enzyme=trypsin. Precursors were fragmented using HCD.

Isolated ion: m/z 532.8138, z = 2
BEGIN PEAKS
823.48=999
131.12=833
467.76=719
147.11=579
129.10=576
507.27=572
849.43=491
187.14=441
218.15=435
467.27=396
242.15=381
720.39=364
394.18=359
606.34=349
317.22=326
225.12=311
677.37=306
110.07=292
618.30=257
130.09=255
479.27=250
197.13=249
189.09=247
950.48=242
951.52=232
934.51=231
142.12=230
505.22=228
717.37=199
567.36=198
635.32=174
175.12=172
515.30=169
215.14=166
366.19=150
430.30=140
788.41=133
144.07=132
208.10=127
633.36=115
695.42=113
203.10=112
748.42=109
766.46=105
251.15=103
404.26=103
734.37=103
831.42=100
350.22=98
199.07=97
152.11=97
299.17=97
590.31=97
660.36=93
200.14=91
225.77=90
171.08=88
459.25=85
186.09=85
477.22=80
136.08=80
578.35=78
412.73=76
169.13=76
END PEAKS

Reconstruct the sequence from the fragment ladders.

The neutral mass is 1063.613 Da for the 2+ precursor at m/z 532.8138.

The y ladder begins at 19.018 (water plus a proton) and is read from the C-terminus:
y1 147.11: +128.09 = K
y2 218.15: +71.04 = A
y3 317.22: +99.07 = V
y4 430.30: +113.08 = L/I
y5 567.36: +137.06 = H
y6 695.42: +128.06 = Q
y7 766.46: +71.04 = A
y8 823.48: +57.02 = G
The gap from the last y ion to the whole peptide (MH+) is 241.14, which corresponds to a gap consistent with L/I + Q

b series read N-terminus first; origin at a proton (1.007):
b2 242.15: +241.14 = a gap consistent with L/I + Q
b3 299.17: +57.02 = G
b(n) 635.32: +336.15 = an unassigned stretch
b(n) 748.42: +113.10 = L/I
Subtracting water and the last b ion from MH+: 298.19 = an unassigned stretch

These singly charged ions give only part of the sequence: {241.14}GAQHLVAK. L stands for leucine or isoleucine, which have the same mass.

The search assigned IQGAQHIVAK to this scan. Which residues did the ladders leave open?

- IQ: calculated 241.143, observed 241.14
Peptide mass: 1063.614 Da (calculated).

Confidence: confident
Ions assigned: 110.07 -> imm(H), 129.10 -> y1-H2O, 130.09 -> y1-NH3, 147.11 -> y1, 200.14 -> y2-H2O, 218.15 -> y2, 225.12 -> b2-NH3, 242.15 -> b2, 299.17 -> b3, 317.22 -> y3, 350.22 -> internal HIV, 394.18 -> internal GAQH, 430.30 -> y4, 467.76 -> y9-NH3^2+, 567.36 -> y5, 618.30 -> b6-NH3, 635.32 -> b6, 695.42 -> y6, 748.42 -> b7, 766.46 -> y7, 823.48 -> y8, 934.51 -> y9-NH3